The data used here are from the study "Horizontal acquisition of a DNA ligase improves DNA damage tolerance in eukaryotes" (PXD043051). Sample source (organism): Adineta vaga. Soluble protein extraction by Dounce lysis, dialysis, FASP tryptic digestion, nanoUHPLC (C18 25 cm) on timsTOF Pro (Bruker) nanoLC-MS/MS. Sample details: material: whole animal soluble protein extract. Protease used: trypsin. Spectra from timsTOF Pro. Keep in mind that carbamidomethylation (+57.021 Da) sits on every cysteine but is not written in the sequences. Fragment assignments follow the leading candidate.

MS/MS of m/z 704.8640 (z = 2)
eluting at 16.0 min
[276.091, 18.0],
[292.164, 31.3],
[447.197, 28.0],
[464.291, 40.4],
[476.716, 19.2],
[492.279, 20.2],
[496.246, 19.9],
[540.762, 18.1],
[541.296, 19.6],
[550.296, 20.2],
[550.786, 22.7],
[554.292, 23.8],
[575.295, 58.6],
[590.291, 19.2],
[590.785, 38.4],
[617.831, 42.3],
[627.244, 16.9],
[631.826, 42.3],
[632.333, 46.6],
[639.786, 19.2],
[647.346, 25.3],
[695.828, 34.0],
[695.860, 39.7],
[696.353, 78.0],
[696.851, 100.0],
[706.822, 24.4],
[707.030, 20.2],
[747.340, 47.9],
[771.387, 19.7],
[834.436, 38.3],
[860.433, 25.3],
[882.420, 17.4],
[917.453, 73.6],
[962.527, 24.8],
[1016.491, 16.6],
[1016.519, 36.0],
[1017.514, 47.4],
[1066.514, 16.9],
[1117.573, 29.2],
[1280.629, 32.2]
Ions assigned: 292.164 b_2, 447.197 y_3, 492.279 b_4, 541.296 b_10-H2O(2+), 550.296 b_10(2+), 575.295 y_4, 631.826 b_11(2+), 632.333 b_11(2+) M+1, 695.860 prec-H2O(2+), 696.353 prec-NH3(2+), 696.851 prec-NH3(2+) M+1, 747.340 y_6, 834.436 b_8, 860.433 y_7, 917.453 y_8, 962.527 b_9, 1016.519 y_9, 1117.573 y_10, 1280.629 y_11
Peptide candidates:
1. KYTVGLGDKHYQ (prob. 0.99)
Mods: none
Elemental formula: C64H97N17O19
Precursor mass error: -0.9 ppm
Cleavages seen: 10 of 11
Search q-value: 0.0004